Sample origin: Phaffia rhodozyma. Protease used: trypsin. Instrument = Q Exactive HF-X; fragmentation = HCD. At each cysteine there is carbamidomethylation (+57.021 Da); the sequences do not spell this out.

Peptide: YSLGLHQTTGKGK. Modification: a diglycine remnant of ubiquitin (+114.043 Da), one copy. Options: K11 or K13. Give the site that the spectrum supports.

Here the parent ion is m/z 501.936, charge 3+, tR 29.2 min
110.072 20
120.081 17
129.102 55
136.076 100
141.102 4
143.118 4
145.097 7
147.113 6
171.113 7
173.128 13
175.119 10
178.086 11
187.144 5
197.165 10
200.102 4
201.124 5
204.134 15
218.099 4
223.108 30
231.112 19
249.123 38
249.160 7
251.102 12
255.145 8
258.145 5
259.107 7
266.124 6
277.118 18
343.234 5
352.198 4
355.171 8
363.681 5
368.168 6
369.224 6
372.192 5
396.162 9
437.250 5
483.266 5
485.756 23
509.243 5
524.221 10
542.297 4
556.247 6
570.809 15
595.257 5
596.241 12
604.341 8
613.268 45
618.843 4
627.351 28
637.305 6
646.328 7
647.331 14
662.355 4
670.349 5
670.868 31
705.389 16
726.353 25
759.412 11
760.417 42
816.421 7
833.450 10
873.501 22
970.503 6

The modification must be on K11, not on K13, to fit y(1) at 147.113 and y(2) at 204.134. The modification is on K11: YSLGLHQTTGK(+114.04)GK.

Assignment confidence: confident, 99%
Fragment assignments:
imm(H)	110.07
y(1)-H2O	129.10
imm(Y)	136.08
y(1)	147.11
y(2)	204.13
a(2)	223.11
b(2)	251.10
internal SLG	258.15
y(8)++	485.76
y(9)++	542.30
y(10)++	570.81
y(5)	604.34
y(11)-NH3++	618.84
y(11)++	627.35
y(12)-NH3++	662.36
y(12)++	670.87
y(6)	705.39
y(7)-NH3	816.42
y(7)	833.45
y(8)	970.50
Probably co-isolated: KILYNPPR (2+), giving y(1) 175.12, y(3) 369.22, y(4) 483.27, y(5) 646.33, y(6) 759.41